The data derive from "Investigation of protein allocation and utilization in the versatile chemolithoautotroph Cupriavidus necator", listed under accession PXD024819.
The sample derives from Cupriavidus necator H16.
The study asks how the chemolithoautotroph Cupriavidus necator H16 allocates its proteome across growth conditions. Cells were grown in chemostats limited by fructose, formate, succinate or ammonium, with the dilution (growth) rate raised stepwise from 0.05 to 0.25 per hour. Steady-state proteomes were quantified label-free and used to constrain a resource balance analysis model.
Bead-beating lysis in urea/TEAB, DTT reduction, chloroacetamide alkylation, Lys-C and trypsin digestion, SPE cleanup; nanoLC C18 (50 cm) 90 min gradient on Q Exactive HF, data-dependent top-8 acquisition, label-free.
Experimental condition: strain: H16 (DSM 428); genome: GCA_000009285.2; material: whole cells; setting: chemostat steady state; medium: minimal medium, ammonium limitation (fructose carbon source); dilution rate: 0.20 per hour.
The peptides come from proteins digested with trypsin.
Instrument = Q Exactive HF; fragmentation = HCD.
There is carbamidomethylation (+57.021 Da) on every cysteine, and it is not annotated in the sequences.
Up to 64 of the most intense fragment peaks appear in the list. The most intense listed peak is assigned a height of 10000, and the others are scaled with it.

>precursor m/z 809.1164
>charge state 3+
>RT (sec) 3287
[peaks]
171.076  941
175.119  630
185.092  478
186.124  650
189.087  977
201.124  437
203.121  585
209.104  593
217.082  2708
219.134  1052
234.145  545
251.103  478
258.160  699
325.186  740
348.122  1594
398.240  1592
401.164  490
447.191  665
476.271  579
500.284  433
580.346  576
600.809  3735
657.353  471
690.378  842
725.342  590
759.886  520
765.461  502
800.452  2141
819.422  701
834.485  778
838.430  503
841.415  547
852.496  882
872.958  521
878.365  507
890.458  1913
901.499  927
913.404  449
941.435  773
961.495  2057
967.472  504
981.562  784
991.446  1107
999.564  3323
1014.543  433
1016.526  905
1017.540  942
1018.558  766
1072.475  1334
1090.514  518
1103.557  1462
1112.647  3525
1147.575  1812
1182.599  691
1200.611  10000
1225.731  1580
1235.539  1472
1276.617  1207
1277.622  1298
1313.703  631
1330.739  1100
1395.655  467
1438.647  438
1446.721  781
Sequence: GKPQVALASFIIPSDTPNIIESK
Match probability: 99%
Modifications: none; Formula: C110H181N27O34; Calculated monoisotopic mass: 2424.3264 Da; Intensity explained: 54%; Bond coverage: 12 of 22; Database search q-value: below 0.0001; Species: Cupriavidus necator; Neutral mass: 2424.327 Da
Fragment assignments: 185.092 internal-PS | 186.124 b2 | 189.087 internal-DT-CO | 217.082 internal-DT | 234.145 y2 | 325.186 internal-PQV | 401.164 internal-PSDT | 476.271 y4 | 500.284 b10++ | 580.346 internal-PQVALA | 600.809 y11++ | 657.353 y12++ | 765.461 b8 | 800.452 y7 | 834.485 b9-H2O | 852.496 b9 | 901.499 y8 | 999.564 b10 | 1016.526 y9 | 1103.557 y10 | 1112.647 b11 | 1182.599 y11-H2O | 1200.611 y11 | 1225.731 b12 | 1313.703 y12